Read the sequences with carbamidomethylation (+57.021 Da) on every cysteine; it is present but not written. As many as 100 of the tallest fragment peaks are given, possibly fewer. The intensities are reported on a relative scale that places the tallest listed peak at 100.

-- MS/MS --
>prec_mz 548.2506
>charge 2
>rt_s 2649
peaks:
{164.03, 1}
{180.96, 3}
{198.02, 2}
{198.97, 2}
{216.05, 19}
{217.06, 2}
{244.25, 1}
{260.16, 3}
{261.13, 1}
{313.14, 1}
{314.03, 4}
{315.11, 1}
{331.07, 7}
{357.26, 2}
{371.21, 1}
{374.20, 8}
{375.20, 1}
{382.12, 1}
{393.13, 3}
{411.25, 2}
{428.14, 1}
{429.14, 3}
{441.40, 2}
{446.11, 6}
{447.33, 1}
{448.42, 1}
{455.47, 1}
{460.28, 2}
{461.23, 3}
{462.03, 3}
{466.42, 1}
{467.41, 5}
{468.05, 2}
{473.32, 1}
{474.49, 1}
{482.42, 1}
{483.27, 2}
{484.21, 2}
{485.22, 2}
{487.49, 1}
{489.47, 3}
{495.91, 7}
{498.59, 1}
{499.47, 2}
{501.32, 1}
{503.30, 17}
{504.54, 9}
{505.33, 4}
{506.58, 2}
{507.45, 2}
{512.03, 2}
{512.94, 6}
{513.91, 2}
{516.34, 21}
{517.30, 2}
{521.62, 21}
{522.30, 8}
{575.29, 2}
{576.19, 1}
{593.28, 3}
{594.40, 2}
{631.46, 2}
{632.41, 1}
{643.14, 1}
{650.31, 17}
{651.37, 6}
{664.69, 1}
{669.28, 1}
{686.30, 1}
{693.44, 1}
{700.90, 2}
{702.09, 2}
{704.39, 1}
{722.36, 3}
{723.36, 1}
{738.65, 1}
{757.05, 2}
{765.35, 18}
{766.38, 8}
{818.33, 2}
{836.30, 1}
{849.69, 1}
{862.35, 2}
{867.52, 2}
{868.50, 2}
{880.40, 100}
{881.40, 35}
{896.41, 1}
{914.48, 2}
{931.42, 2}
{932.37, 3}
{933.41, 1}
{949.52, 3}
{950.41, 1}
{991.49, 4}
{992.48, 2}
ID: SQDDFENIK [99%]
Mods: none
Share of listed intensity explained: 61%
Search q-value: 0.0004
Protein: DNA-directed RNA polymerase subunit alpha (rpoA, Q601I9)
Residues: 299-307
Precursor neutral mass: 1094.487 Da
Termini: one end was not made by the enzyme
Residues whose order the peaks leave open: S1-Q2, I8-K9
Explained peaks:
198.02 b(2)-H2O
216.05 b(2)
260.16 y(2)
314.03 b(3)-NH3
331.07 b(3)
357.26 y(3)-NH3
374.20 y(3)
375.20 y(3) iso1
429.14 b(4)-NH3
446.11 b(4)
503.30 y(4)
575.29 b(5)-H2O
593.28 b(5)
650.31 y(5)
651.37 y(5) iso1
722.36 b(6)
723.36 b(6) iso1
765.35 y(6)
766.38 y(6) iso1
862.35 y(7)-H2O
880.40 y(7)
881.40 y(7) iso1
931.42 b(8)-H2O
932.37 b(8)-NH3
933.41 b(8)-NH3 iso1
991.49 y(8)-NH3
992.48 y(8)-NH3 iso1

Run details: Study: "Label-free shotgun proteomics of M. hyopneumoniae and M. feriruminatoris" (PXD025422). Species listed for the study: Mesomycoplasma hyopneumoniae 232 and Mycoplasma feriruminatoris. Conditions of this sample: strain: 232; material: cells; medium: Hayflick medium without glucose with 0.5% sodium pyruvate; time: 48 h growth. The proteins had been digested by trypsin. Recorded with CID fragmentation (instrument: LTQ Orbitrap Velos). Fragment masses are of low resolution, good to about 0.5 m/z.